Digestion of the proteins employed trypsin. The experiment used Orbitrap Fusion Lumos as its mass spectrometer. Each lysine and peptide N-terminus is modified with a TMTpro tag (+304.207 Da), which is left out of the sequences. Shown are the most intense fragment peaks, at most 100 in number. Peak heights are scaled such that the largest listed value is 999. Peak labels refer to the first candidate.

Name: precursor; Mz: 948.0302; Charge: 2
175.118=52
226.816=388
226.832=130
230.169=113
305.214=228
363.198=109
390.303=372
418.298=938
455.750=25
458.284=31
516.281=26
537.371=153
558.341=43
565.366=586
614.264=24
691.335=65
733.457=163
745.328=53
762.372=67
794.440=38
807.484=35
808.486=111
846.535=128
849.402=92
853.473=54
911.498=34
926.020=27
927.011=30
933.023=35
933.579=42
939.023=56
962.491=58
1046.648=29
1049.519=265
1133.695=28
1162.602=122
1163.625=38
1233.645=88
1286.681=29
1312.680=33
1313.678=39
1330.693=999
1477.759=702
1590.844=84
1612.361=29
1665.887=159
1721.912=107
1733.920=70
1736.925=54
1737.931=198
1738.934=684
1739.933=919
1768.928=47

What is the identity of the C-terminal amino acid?
R (arginine).

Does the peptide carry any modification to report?
No reportable modification.

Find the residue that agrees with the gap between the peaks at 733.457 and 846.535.
The residue mass of leucine or isoleucine (L/I) is 113.084, which matches the gap of 113.078.

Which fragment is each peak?
y1 = 175.118; y3 = 363.198; y6 = 691.335; y7 = 762.372; y8 = 849.402; y9 = 962.491; y10 = 1049.519; y11 = 1162.602; y12 = 1233.645; y13 = 1330.693; y14 = 1477.759; b1 = 418.298; b2 = 565.366; b4 = 733.457; b5 = 846.535; b6 = 933.579; b7 = 1046.648; b8 = 1133.695; y13-H2O = 1312.680; y13-NH3 = 1313.678; a1 = 390.303; a2 = 537.371; prec-H2O++ = 939.023; intact tag = 305.214

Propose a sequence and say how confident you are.
1. IFPAISLSAAQETSR	99%